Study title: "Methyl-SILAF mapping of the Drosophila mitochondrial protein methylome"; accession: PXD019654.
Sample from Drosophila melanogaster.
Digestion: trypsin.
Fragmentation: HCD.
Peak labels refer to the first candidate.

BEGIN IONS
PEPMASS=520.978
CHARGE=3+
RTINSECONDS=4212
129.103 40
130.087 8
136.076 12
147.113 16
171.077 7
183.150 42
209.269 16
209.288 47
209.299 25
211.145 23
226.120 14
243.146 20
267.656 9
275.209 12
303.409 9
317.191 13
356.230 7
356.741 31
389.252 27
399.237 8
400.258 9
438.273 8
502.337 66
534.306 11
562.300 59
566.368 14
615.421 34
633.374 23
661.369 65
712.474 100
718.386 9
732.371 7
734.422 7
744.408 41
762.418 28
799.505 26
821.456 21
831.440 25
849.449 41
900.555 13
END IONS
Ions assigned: {"712.474": "y6", "502.337": "y4", "661.369": "b5", "562.300": "b4", "183.150": "int. PI-28", "744.408": "b6-18", "849.449": "b7", "129.103": "y1-18", "615.421": "y5", "356.741": "y6(2+)", "762.418": "b6", "389.252": "y3", "799.505": "y7", "831.440": "b7-18", "211.145": "int. PI", "633.374": "a5", "821.456": "a7", "243.146": "int. NK", "147.113": "y1", "566.368": "int. PIINK", "900.555": "y8", "136.076": "immonium Y", "275.209": "y2", "534.306": "a4", "400.258": "y7(2+)", "438.273": "int. PIIN", "399.237": "b3", "130.087": "y1-17", "734.422": "a6", "356.230": "int. INK"}
Putative IDs:
1) LREYVTSPIINKK: secure
Molecular formula: C71H121N19O20
Calculated mass: 1559.9035 Da
Intensity explained: 84%
Organism: Drosophila melanogaster